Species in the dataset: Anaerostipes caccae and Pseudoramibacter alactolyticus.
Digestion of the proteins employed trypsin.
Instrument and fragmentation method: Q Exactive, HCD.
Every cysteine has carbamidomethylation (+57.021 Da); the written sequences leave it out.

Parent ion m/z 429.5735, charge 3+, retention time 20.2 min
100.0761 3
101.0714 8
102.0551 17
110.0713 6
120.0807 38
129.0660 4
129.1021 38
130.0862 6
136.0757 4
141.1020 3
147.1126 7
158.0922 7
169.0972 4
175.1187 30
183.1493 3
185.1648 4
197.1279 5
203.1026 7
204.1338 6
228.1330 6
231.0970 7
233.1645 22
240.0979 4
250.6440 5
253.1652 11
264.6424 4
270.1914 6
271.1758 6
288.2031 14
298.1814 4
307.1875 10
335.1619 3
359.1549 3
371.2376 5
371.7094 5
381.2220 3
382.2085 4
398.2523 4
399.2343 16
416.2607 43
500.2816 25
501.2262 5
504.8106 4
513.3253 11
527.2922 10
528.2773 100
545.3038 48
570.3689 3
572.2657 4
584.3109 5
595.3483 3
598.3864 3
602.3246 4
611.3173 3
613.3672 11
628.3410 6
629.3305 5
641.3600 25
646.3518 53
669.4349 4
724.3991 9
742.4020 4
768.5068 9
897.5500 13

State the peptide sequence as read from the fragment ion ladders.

The 3+ precursor at m/z 429.5735 corresponds to a neutral mass of 1285.699 Da.

Series: y; read from: C-terminus; start: water plus a proton (19.018):
y1 175.1187: +156.1009 = R
y2 288.2031: +113.0844 = L/I
y3 416.2607: +128.0576 = Q
y4 545.3038: +129.0431 = E
y5 646.3518: +101.0480 = T
Last y ion to whole peptide (MH+): 640.35 = an open gap

b series | from N-terminus | start H+ (1.007):
b2 270.1914: +269.1841 = possibly L/I + R
b3 399.2343: +129.0429 = E
b4 528.2773: +129.0430 = E
b5 641.3600: +113.0827 = L/I
b6 742.4020: +101.0420 = T

Together the steps give [269.1841]EELTEQLR, with each open stretch written as its mass. Any L could be I.

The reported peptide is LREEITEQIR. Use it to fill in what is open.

- LR: calculated 269.185, observed 269.1841
Its calculated mass is 1285.699 Da, and the precursor gives 1285.699.

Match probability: 99%
Peak assignments:
imm(Q) 101.0714
imm(E) 102.0551
y1-NH3 158.0922
y1 175.1187
internal TE-CO 203.1026
internal TE 231.0970
b2-NH3 253.1652
b4++ 264.6424
b2 270.1914
y2-NH3 271.1758
y2 288.2031
internal TEQ 359.1549
a3 371.2376
b6++ 371.7094
b3-H2O 381.2220
b3-NH3 382.2085
y3-H2O 398.2523
b3 399.2343
y3 416.2607
a4 500.2816
y4-H2O 527.2922
b4 528.2773
y4 545.3038
a5 613.3672
y5-H2O 628.3410
y5-NH3 629.3305
b5 641.3600
y5 646.3518
b6-H2O 724.3991
b6 742.4020